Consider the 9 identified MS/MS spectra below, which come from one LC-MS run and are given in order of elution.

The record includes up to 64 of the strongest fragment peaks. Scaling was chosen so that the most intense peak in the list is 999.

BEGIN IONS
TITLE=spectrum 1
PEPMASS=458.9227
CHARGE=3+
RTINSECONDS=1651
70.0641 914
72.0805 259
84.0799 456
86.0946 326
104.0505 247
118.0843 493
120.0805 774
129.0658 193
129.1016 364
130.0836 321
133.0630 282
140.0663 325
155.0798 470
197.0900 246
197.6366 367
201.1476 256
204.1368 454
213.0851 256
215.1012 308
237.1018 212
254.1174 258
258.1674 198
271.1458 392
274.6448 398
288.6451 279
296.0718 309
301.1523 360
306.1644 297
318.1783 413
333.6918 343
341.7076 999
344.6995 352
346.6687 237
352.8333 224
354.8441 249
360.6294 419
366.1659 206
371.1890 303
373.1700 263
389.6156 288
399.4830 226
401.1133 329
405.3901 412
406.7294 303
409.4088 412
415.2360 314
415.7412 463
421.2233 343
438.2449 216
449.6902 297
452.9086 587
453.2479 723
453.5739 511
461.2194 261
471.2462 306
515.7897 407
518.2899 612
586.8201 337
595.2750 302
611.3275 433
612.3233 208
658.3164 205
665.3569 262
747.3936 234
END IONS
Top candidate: NRKPDVFTVNGK - probable, 90%
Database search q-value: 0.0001 | Source protein: Membrane protein (aniA, I3R6M2) | Taxon: Haloferax mediterranei
Peak identities: 70.0641: imm P | 72.0805: imm V | 84.0799: imm K-NH3 | 120.0805: imm F | 129.1016: y1-H2O+ | 204.1368: y2+ | 301.1523: y3-NH3+ | 306.1644: b5++ | 318.1783: y3+ | 452.9086: p-H2O+++ | 453.2479: p-NH3+++ | 471.2462: b8-NH3++ | 518.2899: y5+ | 611.3275: b5+ | 665.3569: y6+ | 747.3936: y7-NH3+

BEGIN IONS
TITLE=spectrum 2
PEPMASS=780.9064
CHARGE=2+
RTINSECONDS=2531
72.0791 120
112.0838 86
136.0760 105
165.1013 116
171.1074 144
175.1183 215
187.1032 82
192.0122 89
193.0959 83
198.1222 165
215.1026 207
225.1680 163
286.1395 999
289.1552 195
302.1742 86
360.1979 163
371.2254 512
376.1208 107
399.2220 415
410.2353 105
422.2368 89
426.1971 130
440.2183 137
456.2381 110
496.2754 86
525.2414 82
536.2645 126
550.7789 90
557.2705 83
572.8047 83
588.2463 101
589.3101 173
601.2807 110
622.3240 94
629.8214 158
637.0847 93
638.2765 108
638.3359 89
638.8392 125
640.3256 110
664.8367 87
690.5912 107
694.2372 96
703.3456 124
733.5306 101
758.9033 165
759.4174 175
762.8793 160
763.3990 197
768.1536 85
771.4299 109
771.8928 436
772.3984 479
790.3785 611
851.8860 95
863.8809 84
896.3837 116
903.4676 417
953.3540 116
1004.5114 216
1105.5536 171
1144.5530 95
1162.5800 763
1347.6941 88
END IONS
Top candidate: VDAIGTTLSNTQANR - confident, 99%
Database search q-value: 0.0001 | Source protein: ABC transporter substrate-binding protein (oppA, I3R5P9) | Taxon: Haloferax mediterranei
Peak identities: 72.0791: imm V | 175.1183: y1+ | 215.1026: b2+ | 286.1395: b3+ | 360.1979: y3+ | 371.2254: a4+ | 399.2220: b4+ | 456.2381: b5+ | 589.3101: y5+ | 629.8214: y12-NH3++ | 638.3359: y12++ | 638.8392: y12++ isotope | 640.3256: b7-H2O+ | 703.3456: y6+ | 771.4299: b8+ | 771.8928: p-H2O++ | 772.3984: p-NH3++ | 790.3785: y7+ | 903.4676: y8+ | 1004.5114: y9+ | 1105.5536: y10+ | 1144.5530: y11-H2O+ | 1162.5800: y11+

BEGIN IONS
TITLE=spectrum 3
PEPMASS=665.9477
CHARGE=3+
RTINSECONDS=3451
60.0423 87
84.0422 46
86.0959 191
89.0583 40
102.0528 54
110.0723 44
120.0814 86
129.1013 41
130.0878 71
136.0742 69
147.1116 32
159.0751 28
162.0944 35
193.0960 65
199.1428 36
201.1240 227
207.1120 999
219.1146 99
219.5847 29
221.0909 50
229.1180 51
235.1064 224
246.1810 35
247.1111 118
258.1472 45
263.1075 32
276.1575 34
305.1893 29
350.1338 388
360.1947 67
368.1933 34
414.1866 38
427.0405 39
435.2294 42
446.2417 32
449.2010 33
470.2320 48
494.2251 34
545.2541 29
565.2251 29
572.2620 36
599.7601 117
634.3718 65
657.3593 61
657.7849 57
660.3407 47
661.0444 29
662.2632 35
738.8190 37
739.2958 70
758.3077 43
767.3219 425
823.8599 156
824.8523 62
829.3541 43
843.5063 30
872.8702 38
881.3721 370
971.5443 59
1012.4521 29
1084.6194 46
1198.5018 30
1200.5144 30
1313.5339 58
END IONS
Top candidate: SFDIGYDGEDHHIM[Oxidation]SEK - probable, 95%
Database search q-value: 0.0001 | Source protein: Uncharacterized protein (HFX_5226, I3R9Z8) | Taxon: Haloferax mediterranei
Peak identities: 86.0959: imm L/I | 110.0723: imm H | 120.0814: imm F | 129.1013: y1-H2O+ | 130.0878: y1-NH3+ | 136.0742: imm Y | 147.1116: y1+ | 193.0960: int. GY-CO | 201.1240: int. DI-CO | 207.1120: a2+ | 221.0909: int. GY | 229.1180: int. DI | 235.1064: b2+ | 258.1472: y2-H2O+ | 276.1575: y2+ | 350.1338: b3+ | 449.2010: int. DIGY | 599.7601: y10++ | 738.8190: y12++ | 758.3077: y13-H2O++ | 767.3219: y13++ | 823.8599: y14++ | 872.8702: y15-NH3++ | 881.3721: y15++ | 1012.4521: y8+ | 1198.5018: y10+ | 1313.5339: y11+

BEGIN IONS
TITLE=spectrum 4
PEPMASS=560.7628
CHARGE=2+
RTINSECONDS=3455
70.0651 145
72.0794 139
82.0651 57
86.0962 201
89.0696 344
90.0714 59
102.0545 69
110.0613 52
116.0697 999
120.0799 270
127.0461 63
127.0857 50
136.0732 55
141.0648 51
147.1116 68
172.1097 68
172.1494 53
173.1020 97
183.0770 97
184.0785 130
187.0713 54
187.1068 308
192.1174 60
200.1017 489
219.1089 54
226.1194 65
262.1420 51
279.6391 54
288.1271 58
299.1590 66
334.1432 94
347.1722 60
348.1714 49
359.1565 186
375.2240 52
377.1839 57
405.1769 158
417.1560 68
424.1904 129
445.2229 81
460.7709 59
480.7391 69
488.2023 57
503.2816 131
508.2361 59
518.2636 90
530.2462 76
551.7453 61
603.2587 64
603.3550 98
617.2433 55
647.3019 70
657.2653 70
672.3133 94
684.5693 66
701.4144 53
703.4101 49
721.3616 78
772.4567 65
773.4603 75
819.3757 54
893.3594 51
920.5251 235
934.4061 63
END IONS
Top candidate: ADFAIETGEAP - confident, 99%
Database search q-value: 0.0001 | Source protein: (2Fe-2S)-binding protein (fdx, I3R5R2) | Taxon: Haloferax mediterranei
Peak identities: 70.0651: imm P | 86.0962: imm L/I | 102.0545: imm E | 116.0697: y1+ | 120.0799: imm F | 187.0713: b2+ | 187.1068: y2+ | 334.1432: b3+ | 359.1565: int. TGEA | 377.1839: a4+ | 405.1769: b4+ | 518.2636: b5+ | 551.7453: p-H2O++ | 603.2587: y6+ | 647.3019: b6+ | 934.4061: b9+

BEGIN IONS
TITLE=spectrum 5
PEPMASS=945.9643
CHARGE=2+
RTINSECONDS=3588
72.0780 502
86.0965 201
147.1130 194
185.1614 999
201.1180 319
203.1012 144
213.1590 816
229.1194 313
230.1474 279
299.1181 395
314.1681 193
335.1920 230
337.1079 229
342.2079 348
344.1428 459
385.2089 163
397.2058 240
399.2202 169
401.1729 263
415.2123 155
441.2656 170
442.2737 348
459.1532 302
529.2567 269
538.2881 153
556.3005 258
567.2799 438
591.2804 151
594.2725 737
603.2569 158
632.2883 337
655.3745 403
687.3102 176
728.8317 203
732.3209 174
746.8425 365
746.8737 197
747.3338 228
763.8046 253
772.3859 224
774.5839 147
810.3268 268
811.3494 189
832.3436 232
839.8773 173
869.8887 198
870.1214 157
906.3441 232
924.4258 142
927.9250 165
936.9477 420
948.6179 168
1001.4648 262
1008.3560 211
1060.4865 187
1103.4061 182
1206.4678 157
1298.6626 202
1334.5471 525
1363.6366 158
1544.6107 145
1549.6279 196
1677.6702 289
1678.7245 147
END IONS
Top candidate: VLADEGFVHLTDSGDSTK - probable, 90%
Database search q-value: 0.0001 | Source protein: Nucleotide pyrophosphatase (HFX_1590, I3R4Y6) | Taxon: Haloferax mediterranei
Peak identities: 72.0780: imm V | 86.0965: imm L/I | 147.1130: y1+ | 185.1614: a2+ | 213.1590: b2+ | 230.1474: y2-H2O+ | 335.1920: y3+ | 399.2202: b4+ | 567.2799: b6-H2O+ | 594.2725: y6+ | 746.8425: y14++ | 839.8773: y16++ | 936.9477: p-H2O++ | 1060.4865: y10+ | 1363.6366: y13+ | 1678.7245: y16+

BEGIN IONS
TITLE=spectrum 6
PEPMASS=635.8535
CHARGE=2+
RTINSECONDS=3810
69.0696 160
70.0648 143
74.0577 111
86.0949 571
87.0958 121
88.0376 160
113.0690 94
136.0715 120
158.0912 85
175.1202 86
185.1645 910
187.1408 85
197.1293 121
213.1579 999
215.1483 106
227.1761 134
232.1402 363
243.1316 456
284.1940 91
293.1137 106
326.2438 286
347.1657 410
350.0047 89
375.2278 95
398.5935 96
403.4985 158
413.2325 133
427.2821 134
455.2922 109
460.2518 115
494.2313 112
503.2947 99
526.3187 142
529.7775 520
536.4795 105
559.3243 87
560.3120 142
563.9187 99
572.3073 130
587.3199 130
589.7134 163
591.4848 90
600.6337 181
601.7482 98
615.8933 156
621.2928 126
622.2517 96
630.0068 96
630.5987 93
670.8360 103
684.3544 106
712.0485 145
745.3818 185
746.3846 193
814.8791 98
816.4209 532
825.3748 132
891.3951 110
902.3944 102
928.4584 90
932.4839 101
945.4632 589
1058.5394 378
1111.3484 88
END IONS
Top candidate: VILEAGEVLDGR - confident, 99%
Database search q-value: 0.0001 | Source protein: Adenylyltransferase (thiF, I3R1Z6) | Taxon: Haloferax mediterranei
Peak identities: 86.0949: imm L/I | 158.0912: y1-NH3+ | 175.1202: y1+ | 185.1645: a2+ | 213.1579: b2+ | 227.1761: int. IL | 232.1402: y2+ | 243.1316: int. LE | 326.2438: b3+ | 347.1657: y3+ | 455.2922: b4+ | 460.2518: y4+ | 526.3187: b5+ | 529.7775: y10++ | 559.3243: y5+ | 745.3818: y7+ | 816.4209: y8+ | 945.4632: y9+ | 1058.5394: y10+

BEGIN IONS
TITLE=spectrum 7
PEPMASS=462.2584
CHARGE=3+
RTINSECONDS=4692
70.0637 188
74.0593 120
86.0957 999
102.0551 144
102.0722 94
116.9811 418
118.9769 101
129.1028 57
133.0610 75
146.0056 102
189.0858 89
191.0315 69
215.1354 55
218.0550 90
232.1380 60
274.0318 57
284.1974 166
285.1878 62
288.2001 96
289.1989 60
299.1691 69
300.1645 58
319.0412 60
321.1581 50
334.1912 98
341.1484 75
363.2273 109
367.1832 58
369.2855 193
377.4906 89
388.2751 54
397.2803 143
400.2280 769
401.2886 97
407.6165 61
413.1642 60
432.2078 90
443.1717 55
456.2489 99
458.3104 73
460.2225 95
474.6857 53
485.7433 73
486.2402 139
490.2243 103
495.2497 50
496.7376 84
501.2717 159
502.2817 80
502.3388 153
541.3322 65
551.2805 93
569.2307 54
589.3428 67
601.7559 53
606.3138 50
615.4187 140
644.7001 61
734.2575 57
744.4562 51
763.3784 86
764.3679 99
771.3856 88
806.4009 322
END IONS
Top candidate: LGLLPQDFTPAGR - confident, 99%
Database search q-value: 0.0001 | Source protein: ABC transporter ATP-binding protein (abcA, I3R3B0) | Taxon: Haloferax mediterranei
Peak identities: 70.0637: imm P | 74.0593: imm T | 86.0957: imm L/I | 232.1380: y2+ | 284.1974: b3+ | 369.2855: a4+ | 397.2803: b4+ | 400.2280: y4+ | 456.2489: p-H2O+++ | 485.7433: y9-H2O++ | 486.2402: y9-NH3++ | 501.2717: y5+ | 551.2805: y10++ | 763.3784: y7+

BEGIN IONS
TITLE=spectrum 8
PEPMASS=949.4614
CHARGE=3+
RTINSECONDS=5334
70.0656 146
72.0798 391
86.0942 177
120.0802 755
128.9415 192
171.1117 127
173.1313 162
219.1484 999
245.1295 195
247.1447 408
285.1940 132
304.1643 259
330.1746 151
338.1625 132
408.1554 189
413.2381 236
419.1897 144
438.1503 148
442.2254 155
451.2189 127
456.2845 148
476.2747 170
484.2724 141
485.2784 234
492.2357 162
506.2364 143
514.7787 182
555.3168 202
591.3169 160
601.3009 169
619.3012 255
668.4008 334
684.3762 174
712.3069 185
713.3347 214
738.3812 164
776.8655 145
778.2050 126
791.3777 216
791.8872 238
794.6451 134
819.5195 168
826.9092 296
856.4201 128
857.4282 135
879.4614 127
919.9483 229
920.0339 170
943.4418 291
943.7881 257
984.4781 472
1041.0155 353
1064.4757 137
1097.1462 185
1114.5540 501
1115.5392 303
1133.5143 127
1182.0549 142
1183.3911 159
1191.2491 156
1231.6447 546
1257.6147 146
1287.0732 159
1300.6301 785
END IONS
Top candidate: FVGDSLFLESVARPDLEDGDAGAPAAAR - probable, 90%
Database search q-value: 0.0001 | Source protein: Beta-lactamase (gloB, I3R4U4) | Taxon: Haloferax mediterranei
Peak identities: 70.0656: imm P | 72.0798: imm V | 86.0942: imm L/I | 120.0802: imm F | 171.1117: int. VA | 219.1484: a2+ | 247.1447: b2+ | 304.1643: b3+ | 419.1897: b4+ | 485.2784: y5+ | 601.3009: b6-H2O+ | 619.3012: b6+ | 684.3762: y8+ | 713.3347: y15++ | 791.3777: y16++ | 826.9092: y17++ | 856.4201: y10+ | 857.4282: y10+ isotope | 879.4614: b8+ | 919.9483: y19++ | 943.7881: p-NH3+++ | 984.4781: y20++ | 1041.0155: y21++ | 1114.5540: y22++ | 1300.6301: y26++

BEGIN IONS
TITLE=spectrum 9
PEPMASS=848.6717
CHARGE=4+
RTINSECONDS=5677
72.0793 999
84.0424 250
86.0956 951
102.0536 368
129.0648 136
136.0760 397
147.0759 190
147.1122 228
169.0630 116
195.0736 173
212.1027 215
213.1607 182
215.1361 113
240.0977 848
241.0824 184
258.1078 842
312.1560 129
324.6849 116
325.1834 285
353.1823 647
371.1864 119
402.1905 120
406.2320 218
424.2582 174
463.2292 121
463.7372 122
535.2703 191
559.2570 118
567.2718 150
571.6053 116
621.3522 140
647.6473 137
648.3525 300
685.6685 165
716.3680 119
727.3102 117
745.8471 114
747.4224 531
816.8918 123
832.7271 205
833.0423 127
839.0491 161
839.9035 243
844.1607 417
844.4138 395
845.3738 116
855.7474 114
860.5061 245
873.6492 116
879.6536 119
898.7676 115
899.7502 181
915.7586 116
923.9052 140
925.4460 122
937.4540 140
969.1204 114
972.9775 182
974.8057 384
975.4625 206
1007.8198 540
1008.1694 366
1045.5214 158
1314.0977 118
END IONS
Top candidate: EQLVDLEEHTHVIDHYLEDDTLVLESATK - probable, 90%
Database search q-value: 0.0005 | Source protein: DNA polymerase III subunit beta (dps, I3R581) | Taxon: Haloferax mediterranei
Peak identities: 72.0793: imm V | 86.0956: imm L/I | 102.0536: a1+ | 136.0760: imm Y | 147.1122: y1+ | 213.1607: int. LV | 215.1361: int. TL | 240.0977: b2-H2O+ | 241.0824: b2-NH3+ | 258.1078: b2+ | 324.6849: y6++ | 353.1823: b3-H2O+ | 371.1864: b3+ | 406.2320: y4+ | 535.2703: y5+ | 567.2718: b5-H2O+ | 648.3525: y6+ | 747.4224: y7+ | 844.1607: p-H2O++++ | 844.4138: p-NH3++++ | 855.7474: y22+++ | 860.5061: y8+ | 898.7676: y23+++ | 972.9775: y17-NH3++ | 974.8057: y25+++ | 1007.8198: y26+++ | 1045.5214: y27+++ | 1314.0977: b22-H2O++

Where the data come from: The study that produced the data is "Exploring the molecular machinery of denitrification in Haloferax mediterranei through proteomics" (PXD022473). Organism: Haloferax mediterranei ATCC 33500. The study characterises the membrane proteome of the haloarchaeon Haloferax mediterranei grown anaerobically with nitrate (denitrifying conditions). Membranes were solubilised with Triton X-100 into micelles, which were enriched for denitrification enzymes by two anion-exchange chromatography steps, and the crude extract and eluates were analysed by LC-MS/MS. Experimental condition: strain: R-4 (ATCC 33500); material: membrane fraction (detergent micelles); genotype: wild type; treatment: anaerobic with 50 mM nitrate (denitrifying); time: 6 days anaerobic incubation; medium: 20% salt water with 0.5% yeast extract; extract: Triton X-100 solubilised membrane proteins; method: reversed-phase peptide LC, positive ESI QTOF, Auto MS/MS. Digestion of the proteins employed trypsin. Note that fragmentation was by CID.